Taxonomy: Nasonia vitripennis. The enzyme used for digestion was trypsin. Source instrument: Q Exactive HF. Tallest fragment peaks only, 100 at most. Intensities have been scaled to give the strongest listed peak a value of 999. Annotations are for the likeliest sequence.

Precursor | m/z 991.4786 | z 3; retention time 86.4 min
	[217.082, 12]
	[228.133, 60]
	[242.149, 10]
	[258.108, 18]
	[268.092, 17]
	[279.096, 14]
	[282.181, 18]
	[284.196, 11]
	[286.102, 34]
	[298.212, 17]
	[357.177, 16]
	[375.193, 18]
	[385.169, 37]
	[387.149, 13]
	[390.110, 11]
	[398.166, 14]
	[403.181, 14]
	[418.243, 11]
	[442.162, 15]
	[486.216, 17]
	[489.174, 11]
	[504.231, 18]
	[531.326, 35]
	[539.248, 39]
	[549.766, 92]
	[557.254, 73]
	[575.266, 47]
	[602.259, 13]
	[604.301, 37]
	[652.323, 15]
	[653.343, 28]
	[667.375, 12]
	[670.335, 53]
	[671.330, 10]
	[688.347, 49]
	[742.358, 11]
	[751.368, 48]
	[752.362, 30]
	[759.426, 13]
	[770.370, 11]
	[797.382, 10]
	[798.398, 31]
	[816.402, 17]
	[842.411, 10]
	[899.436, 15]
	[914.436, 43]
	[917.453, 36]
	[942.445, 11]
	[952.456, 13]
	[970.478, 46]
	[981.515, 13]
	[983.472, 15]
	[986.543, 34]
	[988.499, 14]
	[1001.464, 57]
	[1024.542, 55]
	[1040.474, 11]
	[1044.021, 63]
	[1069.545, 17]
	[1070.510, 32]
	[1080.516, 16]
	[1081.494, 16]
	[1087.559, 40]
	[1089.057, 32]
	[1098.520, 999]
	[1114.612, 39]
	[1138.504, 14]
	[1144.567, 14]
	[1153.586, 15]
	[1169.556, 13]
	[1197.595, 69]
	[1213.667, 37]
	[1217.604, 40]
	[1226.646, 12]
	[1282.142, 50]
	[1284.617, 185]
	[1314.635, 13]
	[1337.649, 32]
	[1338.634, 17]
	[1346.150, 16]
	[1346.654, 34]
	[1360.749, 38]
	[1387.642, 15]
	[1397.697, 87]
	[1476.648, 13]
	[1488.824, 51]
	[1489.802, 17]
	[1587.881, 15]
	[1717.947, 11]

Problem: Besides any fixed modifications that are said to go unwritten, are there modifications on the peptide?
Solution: Affirmative: carbamidomethylation on C14.

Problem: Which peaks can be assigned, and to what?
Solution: 375.19 [y3 +AER], 604.30 [y5 +TQ], 751.37 [y6 +F], 914.44 [y7 +Y], 1001.46 [y8 +S], 1098.52 [y9 +P], 549.77 [y9(2+)], 1197.60 [y10 +V], 1284.62 [y11 +S], 1397.70 [y12 +I], 217.08 [b2 +DT], 403.18 [b4 +SV], 504.23 [b5 +T], 575.27 [b6 +A], 688.35 [b7 +L], 816.40 [b8 +Q], 917.45 [b9 +T], 988.50 [b10 +A], 1087.56 [b11 +V], 1476.65 [b14 +NDC[Carbamidomethyl]], 1080.52 [y9-H2O], 1081.49 [y9-NH3], 1070.51 [y19-NH3(2+)], 286.10 [b3-H2O], 385.17 [b4-H2O], 486.22 [b5-H2O], 557.25 [b6-H2O], 670.34 [b7-H2O], 798.40 [b8-H2O], 899.44 [b9-H2O], 970.48 [b10-H2O], 1069.55 [b11-H2O], 242.15 [internal LQ], 398.17 [internal SYF], 489.17 [internal VNDC[Carbamidomethyl]]

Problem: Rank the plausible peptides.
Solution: DTSVTALQTAVNDC[Carbamidomethyl]VISVPSYFTQAER, 99%

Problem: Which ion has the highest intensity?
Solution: Peak m/z 1098.520 -> y9: the last 9 residues (PSYFTQAER), charge 1+.

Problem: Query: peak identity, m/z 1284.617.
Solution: m/z 1284.617 represents y11, namely the last 11 residues (SVPSYFTQAER), charge 1+.

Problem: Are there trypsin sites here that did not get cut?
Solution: None.